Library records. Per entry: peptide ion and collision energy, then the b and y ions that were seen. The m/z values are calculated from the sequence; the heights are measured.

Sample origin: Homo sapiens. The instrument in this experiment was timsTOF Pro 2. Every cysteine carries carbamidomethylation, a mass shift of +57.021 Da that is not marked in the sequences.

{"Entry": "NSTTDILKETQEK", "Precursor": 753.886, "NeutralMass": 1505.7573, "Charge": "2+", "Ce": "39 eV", "mz": [1305.690, 1204.642, 1103.594, 1002.510, 988.567, 875.483, 762.399, 745.373, 634.304, 632.289, 519.205, 505.262, 276.155], "intensity": [11, 81, 23, 51, 69, 100, 24, 57, 14, 66, 51, 26, 52], "ion": ["y11", "y10", "y9", "b9", "y8", "y7", "y6", "b7", "y5", "b6", "b5", "y4", "y2"]}

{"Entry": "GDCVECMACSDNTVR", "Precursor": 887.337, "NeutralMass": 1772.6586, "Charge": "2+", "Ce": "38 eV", "mz": [1500.486, 1441.587, 1342.518, 1285.395, 1213.476, 1170.368, 1083.336, 1053.445, 923.306, 922.405, 852.268, 851.368, 721.228, 691.337, 604.305, 561.197, 489.278, 432.155, 375.235, 333.086], "intensity": [7, 30, 38, 28, 75, 23, 32, 51, 24, 85, 24, 40, 30, 57, 55, 81, 14, 100, 39, 38], "ion": ["b13", "y12", "y11", "b11", "y10", "b10", "b9", "y9", "b8", "y8", "b7", "y7", "b6", "y6", "y5", "b5", "y4", "b4", "y3", "b3"]}

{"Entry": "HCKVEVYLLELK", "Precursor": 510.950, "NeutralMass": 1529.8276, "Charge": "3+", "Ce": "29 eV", "mz": [1029.519, 1006.582, 916.435, 877.539, 778.471, 753.371, 654.303, 615.408, 571.805, 553.329, 525.260, 515.263, 502.324, 426.192, 389.239, 377.189, 327.655, 298.097, 260.197], "intensity": [11, 30, 8, 19, 17, 10, 45, 27, 20, 25, 21, 58, 48, 43, 33, 23, 100, 44, 34], "ion": ["b8", "y8", "b7", "y7", "y6", "b6", "b5", "y5", "b9(2+)", "y9(2+)", "b4", "b8(2+)", "y4", "b3", "y3", "b6(2+)", "b5(2+)", "b2", "y2"]}

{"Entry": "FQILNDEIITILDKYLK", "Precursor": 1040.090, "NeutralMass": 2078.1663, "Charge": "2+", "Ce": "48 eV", "mz": [1690.963, 1577.879, 1348.809, 1106.682, 993.598, 973.499, 892.550, 779.466, 666.382, 616.345, 551.355, 502.302, 423.260, 389.218, 276.134], "intensity": [27, 37, 13, 34, 29, 65, 27, 61, 14, 33, 34, 43, 62, 100, 65], "ion": ["y14", "y13", "y11", "y9", "y8", "b8", "y7", "y6", "y5", "b5", "y4", "b4", "y3", "b3", "b2"]}

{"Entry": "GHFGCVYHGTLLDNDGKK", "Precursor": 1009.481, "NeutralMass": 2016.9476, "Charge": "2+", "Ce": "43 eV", "mz": [1457.663, 1360.686, 1342.636, 902.494, 676.326, 561.299, 275.208], "intensity": [44, 22, 30, 30, 52, 100, 68], "ion": ["b13", "y12", "b12", "y8", "y6", "y5", "y2"]}

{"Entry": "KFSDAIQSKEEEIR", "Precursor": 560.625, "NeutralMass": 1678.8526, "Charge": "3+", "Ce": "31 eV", "mz": [1018.516, 890.458, 803.426, 776.386, 702.852, 675.331, 662.351, 659.336, 549.267, 546.288, 509.762, 445.733, 288.203], "intensity": [100, 91, 50, 63, 61, 46, 13, 15, 61, 27, 89, 100, 62], "ion": ["y8", "y7", "y6", "y13(2+)", "y12(2+)", "y5", "b6", "y11(2+)", "b5", "y4", "y8(2+)", "y7(2+)", "y2"]}

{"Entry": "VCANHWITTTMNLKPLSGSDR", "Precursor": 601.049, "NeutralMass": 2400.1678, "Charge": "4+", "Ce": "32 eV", "mz": [1318.678, 1217.631, 1083.504, 982.456, 972.547, 910.472, 881.409, 859.463, 771.863, 768.325, 731.368, 659.843, 634.315, 609.319, 582.245, 543.799, 521.231, 491.732, 434.199, 384.666, 366.188, 331.143], "intensity": [10, 5, 5, 11, 14, 6, 14, 4, 24, 23, 100, 17, 29, 34, 18, 28, 15, 14, 16, 12, 20, 10], "ion": ["y12", "y11", "b9", "b8", "y9", "y16(2+)", "b7", "y8", "b13(2+)", "b6", "y7", "y12(2+)", "y6", "y11(2+)", "b5", "y10(2+)", "y5", "b8(2+)", "y4", "b6(2+)", "y7(2+)", "b3"]}

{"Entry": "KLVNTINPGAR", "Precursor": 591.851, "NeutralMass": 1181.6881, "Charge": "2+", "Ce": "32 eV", "mz": [1054.600, 941.516, 842.448, 728.405, 669.429, 627.357, 514.273, 400.230, 341.255], "intensity": [75, 84, 68, 100, 52, 24, 36, 81, 65], "ion": ["y10", "y9", "y8", "y7", "b6", "y6", "y5", "y4", "b3"]}

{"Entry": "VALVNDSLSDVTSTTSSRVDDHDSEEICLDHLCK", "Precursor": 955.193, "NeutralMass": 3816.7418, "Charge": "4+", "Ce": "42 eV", "mz": [1503.656, 1460.140, 1402.627, 1380.626, 1353.093, 1316.597, 1316.104, 1251.583, 1208.067, 945.428, 828.361, 785.397, 699.367, 672.313, 612.335, 529.760, 497.308, 383.265, 284.197], "intensity": [31, 58, 14, 100, 71, 24, 12, 13, 48, 41, 60, 77, 13, 47, 29, 31, 47, 46, 54], "ion": ["y26(2+)", "y25(2+)", "y24(2+)", "b26(2+)", "y23(2+)", "y10", "b25(2+)", "b24(2+)", "b23(2+)", "y7", "y13(2+)", "y6", "b7", "y5", "b6", "y8(2+)", "b5", "b4", "b3"]}

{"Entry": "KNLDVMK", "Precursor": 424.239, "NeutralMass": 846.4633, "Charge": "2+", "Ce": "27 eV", "mz": [719.376, 570.325, 492.249, 471.256, 377.222, 356.229, 278.153], "intensity": [100, 98, 85, 49, 21, 43, 62], "ion": ["y6", "b5", "y4", "b4", "y3", "b3", "y2"]}

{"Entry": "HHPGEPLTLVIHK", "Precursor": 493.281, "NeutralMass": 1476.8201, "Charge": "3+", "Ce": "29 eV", "mz": [920.593, 869.426, 823.540, 768.379, 710.456, 655.295, 609.408, 558.242, 496.324, 460.800, 435.217, 429.199, 412.274, 397.256, 328.151, 284.172, 279.625, 275.125], "intensity": [20, 6, 38, 36, 56, 12, 36, 100, 29, 46, 39, 20, 27, 30, 52, 32, 27, 64], "ion": ["y8", "b8", "y7", "b7", "y6", "b6", "y5", "b5", "y4", "y8(2+)", "b8(2+)", "b4", "y7(2+)", "y3", "b6(2+)", "y2", "b5(2+)", "b2"]}

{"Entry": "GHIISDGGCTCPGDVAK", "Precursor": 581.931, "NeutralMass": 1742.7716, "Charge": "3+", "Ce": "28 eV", "mz": [998.436, 897.388, 847.398, 746.350, 737.358, 680.336, 623.315, 586.320, 508.288, 489.267, 432.245, 421.256, 373.679, 369.182, 308.172, 293.663], "intensity": [33, 33, 31, 25, 17, 76, 27, 76, 18, 58, 7, 7, 35, 8, 15, 100], "ion": ["b10", "b9", "y8", "y7", "b8", "b7", "b6", "y6", "b5", "y5", "y4", "b4", "y7(2+)", "b8(2+)", "b3", "y6(2+)"]}